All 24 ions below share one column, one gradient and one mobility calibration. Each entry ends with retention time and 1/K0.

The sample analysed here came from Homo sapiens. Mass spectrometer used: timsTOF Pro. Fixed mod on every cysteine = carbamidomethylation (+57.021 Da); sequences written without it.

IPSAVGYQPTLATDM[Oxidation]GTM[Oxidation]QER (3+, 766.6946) RT 52.7 min; 1/K0 = 0.992
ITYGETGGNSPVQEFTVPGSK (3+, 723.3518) RT 60.9 min; 1/K0 = 0.909
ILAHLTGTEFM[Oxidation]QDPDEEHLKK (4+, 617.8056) RT 43.2 min; 1/K0 = 0.857
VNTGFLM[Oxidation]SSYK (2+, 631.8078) RT 45.3 min; 1/K0 = 0.928
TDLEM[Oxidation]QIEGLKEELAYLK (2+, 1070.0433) RT 93.4 min; 1/K0 = 1.263
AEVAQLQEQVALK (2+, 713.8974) RT 50.1 min; 1/K0 = 0.981
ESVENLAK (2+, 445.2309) RT 25.2 min; 1/K0 = 0.805
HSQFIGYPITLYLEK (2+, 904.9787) RT 77.2 min; 1/K0 = 1.128
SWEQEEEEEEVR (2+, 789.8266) RT 38.5 min; 1/K0 = 0.997
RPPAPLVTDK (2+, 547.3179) RT 23.7 min; 1/K0 = 0.872
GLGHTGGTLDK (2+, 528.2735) RT 15.5 min; 1/K0 = 0.866
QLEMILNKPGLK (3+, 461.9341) RT 49.7 min; 1/K0 = 0.791
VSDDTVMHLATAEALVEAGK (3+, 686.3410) RT 72.2 min; 1/K0 = 0.973
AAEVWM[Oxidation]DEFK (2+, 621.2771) RT 49.6 min; 1/K0 = 0.938
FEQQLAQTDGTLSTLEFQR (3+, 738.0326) RT 69.4 min; 1/K0 = 1.017
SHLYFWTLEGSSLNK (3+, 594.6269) RT 68.4 min; 1/K0 = 0.811
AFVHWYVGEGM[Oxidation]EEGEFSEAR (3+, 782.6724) RT 61.8 min; 1/K0 = 0.925
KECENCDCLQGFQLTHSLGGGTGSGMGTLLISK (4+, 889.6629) RT 73.9 min; 1/K0 = 1.092
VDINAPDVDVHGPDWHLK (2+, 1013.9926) RT 60.4 min; 1/K0 = 1.172
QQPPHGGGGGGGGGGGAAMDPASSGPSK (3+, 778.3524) RT 24.8 min; 1/K0 = 0.942
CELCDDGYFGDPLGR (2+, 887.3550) RT 66.4 min; 1/K0 = 1.079
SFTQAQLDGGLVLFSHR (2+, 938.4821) RT 72.4 min; 1/K0 = 1.207
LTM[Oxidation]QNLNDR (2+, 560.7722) RT 20.7 min; 1/K0 = 0.872
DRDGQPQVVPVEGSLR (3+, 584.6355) RT 44.8 min; 1/K0 = 0.766